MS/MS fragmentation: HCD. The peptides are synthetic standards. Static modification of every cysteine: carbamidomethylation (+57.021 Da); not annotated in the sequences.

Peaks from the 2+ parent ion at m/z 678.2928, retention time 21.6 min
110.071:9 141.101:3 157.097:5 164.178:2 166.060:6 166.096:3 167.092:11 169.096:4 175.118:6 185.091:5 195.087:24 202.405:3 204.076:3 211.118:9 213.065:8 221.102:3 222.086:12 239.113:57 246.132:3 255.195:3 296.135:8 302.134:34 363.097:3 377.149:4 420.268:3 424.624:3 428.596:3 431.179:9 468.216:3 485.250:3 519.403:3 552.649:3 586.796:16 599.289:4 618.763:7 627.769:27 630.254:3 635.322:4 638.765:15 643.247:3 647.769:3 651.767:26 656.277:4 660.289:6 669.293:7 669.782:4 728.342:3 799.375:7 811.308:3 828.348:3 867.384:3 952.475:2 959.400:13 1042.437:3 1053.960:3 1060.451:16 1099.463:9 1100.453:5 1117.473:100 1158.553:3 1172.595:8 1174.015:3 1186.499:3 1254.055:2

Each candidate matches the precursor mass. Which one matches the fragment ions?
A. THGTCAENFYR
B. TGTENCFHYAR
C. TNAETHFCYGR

Candidate A. b and y ions matched in the spectrum: 11 for A, 2 for B and 2 for C.

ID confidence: 0.99
Fragment annotation:
mz,ion
175.118,y1
485.250,y3
599.289,y4
728.342,y5
799.375,y6
959.400,y7
1060.451,y8
1117.473,y9
627.769,y10^2+
239.113,b2
296.135,b3
1042.437,y8-H2O
1099.463,y9-H2O
1100.453,y9-NH3
618.763,y10-H2O^2+
221.102,b2-H2O
211.118,a2
669.293,parent-H2O^2+
669.782,parent-NH3^2+
167.092,internal-HG-CO
195.087,internal-HG
110.071,imm H